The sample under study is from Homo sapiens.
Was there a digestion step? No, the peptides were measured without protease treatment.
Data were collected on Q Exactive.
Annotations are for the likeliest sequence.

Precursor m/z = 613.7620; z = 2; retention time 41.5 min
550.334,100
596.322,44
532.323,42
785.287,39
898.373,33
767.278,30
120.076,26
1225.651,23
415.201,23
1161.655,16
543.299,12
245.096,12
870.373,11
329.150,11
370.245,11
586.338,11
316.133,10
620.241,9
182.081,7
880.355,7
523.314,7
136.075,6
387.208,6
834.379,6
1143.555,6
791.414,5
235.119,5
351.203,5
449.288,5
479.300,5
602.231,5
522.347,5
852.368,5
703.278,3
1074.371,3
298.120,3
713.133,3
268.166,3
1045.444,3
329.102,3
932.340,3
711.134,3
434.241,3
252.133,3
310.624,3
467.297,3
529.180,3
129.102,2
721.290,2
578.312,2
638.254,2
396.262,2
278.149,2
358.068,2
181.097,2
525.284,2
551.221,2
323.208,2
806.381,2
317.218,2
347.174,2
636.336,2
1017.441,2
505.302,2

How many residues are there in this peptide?
Residues: 10.

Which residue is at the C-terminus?
That is tyrosine (Y).

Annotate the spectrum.
182.081 = y(1) +Y, 329.150 = y(2) +F, 235.119 = b(2) +HP, 551.221 = b(5) +DNS, 638.254 = b(6) +S, 785.287 = b(7) +M[+15.9949], 898.373 = b(8) +I, 1045.444 = b(9) +F, 620.241 = b(6)-H2O, 310.624 = b(6)-H2O^2, 721.290 = b(7)-CH4SO, 767.278 = b(7)-H2O, 834.379 = b(8)-CH4SO, 880.355 = b(8)-H2O, 870.373 = a(8), 1017.441 = a(9), 136.075 = imm(Y)

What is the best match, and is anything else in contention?
1. HPDNSSM[+15.9949]IFY	0.99

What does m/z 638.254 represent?
You are looking at b(6) at m/z 638.254, which corresponds to the first 6 residues (HPDNSS), charge 1+.

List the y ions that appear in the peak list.
y1 and y2.